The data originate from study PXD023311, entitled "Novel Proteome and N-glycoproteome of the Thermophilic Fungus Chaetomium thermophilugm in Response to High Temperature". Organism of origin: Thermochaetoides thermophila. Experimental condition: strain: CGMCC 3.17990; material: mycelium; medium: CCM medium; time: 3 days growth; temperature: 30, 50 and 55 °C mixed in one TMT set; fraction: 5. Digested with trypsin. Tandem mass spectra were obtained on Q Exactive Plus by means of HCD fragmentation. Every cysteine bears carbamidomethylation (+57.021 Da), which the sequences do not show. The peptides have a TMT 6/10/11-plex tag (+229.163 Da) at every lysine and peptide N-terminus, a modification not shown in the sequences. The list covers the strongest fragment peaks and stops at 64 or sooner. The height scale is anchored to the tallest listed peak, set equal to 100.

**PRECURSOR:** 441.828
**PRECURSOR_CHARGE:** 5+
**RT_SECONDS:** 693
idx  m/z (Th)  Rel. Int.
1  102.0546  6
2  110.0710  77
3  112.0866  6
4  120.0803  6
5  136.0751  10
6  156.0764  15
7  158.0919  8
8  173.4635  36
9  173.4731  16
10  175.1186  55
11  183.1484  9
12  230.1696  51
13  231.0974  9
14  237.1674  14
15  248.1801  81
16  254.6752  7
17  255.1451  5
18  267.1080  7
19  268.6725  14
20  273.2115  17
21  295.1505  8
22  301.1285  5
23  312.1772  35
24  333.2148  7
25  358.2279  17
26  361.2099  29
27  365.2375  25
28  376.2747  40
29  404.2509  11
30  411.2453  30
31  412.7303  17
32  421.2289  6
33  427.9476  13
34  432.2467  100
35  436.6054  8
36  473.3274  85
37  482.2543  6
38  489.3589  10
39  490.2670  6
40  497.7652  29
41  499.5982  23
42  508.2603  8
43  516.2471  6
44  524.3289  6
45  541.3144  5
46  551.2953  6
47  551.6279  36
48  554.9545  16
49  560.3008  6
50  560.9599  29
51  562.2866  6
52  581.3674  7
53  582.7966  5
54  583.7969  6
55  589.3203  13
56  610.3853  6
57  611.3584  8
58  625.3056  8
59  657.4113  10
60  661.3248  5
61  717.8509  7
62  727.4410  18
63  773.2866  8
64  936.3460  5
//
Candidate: MAPIEEEHEHYHPK [high]
Calculated monoisotopic mass: 2204.1090 Da | Share of listed intensity explained: 37% | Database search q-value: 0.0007 | Protein: NADH-ubiquinone oxidoreductase-like protein (CTHT_0016630, G0S2B3) | Position in protein: 1-14 | Neutral mass: 2204.104 Da | Order not fixed by the main ion series: P3-E5, E6-Y11
Fragment annotation: [(102.05, "imm. E"), (110.07, "imm. H"), (136.08, "imm. Y"), (230.17, "whole tag"), (237.17, "y2++"), (333.21, "a1"), (361.21, "b1"), (376.27, "y1"), (404.25, "a2"), (432.25, "b2"), (473.33, "y2"), (610.39, "y3"), (717.85, "y9++")]